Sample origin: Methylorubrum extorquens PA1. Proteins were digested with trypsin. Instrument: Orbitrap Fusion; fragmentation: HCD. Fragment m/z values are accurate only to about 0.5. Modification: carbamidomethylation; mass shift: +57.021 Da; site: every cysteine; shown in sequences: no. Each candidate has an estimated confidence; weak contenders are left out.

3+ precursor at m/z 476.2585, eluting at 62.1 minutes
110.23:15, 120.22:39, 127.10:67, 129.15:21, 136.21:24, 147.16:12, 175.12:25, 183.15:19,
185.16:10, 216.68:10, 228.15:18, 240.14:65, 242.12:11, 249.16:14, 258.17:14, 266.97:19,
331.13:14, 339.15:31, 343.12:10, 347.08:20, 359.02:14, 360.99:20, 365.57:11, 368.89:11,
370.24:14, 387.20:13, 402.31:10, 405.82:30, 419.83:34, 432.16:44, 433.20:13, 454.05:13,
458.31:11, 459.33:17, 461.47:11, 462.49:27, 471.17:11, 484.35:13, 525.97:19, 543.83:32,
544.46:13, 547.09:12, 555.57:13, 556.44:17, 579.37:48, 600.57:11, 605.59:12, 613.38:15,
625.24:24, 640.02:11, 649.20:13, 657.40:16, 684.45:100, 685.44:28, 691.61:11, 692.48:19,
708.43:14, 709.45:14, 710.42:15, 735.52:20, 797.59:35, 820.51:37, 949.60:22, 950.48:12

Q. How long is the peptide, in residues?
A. 11 amino acid residues.

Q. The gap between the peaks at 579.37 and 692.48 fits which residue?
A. The spacing of 113.11 matches leucine or isoleucine (L/I), whose residue mass is 113.08.

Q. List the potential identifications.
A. INIHEQIFAWR 99%

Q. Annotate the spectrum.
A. y1 175.12 | y3 432.16 | y4 579.37 | y5 692.48 | y5²⁺ 347.08 | y6 820.51 | y7 949.60 | y8²⁺ 543.83 | y9²⁺ 600.57 | y10²⁺ 657.40 | b2 228.15 | b4²⁺ 240.14 | b6 735.52 | immonium H 110.23 | immonium F 120.22 | y3 13C 433.20 | y7 13C 950.48

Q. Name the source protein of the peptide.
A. Putative oxidoreductase, putative 4Fe-4S ferredoxin domain (TK0001_3268, A0A2N9ARR8), residues 429 to 439; the same sequence is also encoded elsewhere (other genes: 1).